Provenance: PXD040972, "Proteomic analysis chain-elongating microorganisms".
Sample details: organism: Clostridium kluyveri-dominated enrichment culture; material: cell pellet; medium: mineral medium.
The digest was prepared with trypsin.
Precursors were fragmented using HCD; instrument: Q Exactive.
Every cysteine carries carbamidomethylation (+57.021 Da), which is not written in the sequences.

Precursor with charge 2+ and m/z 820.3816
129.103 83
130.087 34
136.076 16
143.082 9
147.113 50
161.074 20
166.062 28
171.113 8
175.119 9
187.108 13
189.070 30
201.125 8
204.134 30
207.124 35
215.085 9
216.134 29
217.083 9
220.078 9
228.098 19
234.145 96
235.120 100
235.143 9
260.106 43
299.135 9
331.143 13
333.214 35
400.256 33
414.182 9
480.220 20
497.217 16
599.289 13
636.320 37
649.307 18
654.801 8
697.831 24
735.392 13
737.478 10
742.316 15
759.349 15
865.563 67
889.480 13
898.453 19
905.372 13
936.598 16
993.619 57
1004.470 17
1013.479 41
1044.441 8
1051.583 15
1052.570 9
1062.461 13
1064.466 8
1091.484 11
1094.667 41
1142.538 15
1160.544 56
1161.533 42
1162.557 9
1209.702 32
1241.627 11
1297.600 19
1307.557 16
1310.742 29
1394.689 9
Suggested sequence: GSTPHFDYVSSEVSK (confident, 99%)
PTMs: none | Elemental formula: C72H106N18O26 | Calculated monoisotopic mass: 1638.7526 Da | Error: -2.4 ppm | Bond coverage: 11 of 14 | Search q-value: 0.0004 | Neutral mass: 1638.749 Da
Identified fragments:
y1-H2O 129.103
y1-NH3 130.087
imm(Y) 136.076
y1 147.113
y2-H2O 216.134
b3-H2O 228.098
y2 234.145
y3 333.214
b5 480.220
internal PHFD 497.217
y6 636.320
y11²⁺ 649.307
y12²⁺ 697.831
y7 735.392
b7 742.316
internal PHFDYV 759.349
y8 898.453
b8 905.372
y9 1013.479
b10 1091.484
y10-H2O 1142.538
y10 1160.544
y11 1297.600
b12 1307.557